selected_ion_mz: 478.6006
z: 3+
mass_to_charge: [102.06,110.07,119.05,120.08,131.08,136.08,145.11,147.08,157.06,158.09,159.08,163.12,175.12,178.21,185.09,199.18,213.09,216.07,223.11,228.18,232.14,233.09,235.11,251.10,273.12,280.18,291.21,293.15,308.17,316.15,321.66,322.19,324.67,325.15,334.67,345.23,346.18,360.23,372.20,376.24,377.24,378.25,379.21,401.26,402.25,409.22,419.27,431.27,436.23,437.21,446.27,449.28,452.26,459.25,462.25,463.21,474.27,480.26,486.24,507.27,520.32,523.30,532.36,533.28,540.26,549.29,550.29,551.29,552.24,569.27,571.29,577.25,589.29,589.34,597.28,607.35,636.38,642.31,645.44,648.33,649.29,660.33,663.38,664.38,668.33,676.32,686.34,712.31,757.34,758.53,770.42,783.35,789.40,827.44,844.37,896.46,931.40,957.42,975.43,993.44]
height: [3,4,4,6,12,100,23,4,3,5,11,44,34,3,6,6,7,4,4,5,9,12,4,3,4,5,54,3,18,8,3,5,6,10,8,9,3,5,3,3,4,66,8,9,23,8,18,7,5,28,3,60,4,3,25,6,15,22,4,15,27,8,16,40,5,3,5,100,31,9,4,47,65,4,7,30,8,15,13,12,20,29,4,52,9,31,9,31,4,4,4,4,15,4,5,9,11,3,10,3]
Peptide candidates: {"(+144.10)-YATALYSAASK(+144.10)": 0.99}
Molecular formula: C60[13C]6H104N14[15N]2O19 | Matched intensity: 48% | Backbone bonds with an ion: 10 of 10 | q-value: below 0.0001 | From protein: ATP synthase peripheral stalk subunit OSCP, mitochondrial (Atp5po, Q9DB20) | Position in protein: 41-51 | Precursor neutral mass: 1432.780 Da
Matched peaks:
internal-SA-CO 131.08
immonium Y 136.08
whole tag 145.11
internal-SA 159.08
internal-YS-CO 223.11
internal-YS-H2O 233.09
internal-YS 251.10
a1 280.18
y1 291.21
b1 308.17
y2-H2O 360.23
y2 378.25
b2 379.21
y3-H2O 431.27
y3 449.28
a3 452.26
b3-H2O 462.25
b3 480.26
y4 520.32
a4 523.30
b4-H2O 533.28
b4 551.29
y5-H2O 589.34
y5 607.35
a5 636.38
b5 664.38
y6 770.42
b6 827.44
b7-H2O 896.46

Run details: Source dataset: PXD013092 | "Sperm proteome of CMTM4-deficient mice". The sample comes from Mus musculus. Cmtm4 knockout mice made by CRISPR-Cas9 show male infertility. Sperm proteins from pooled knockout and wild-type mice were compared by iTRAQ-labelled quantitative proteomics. Recorded for this sample: material: sperm; itraq mix: Cmtm4 knockout and wild type. Protease for the digest: trypsin. Data were collected on Q Exactive.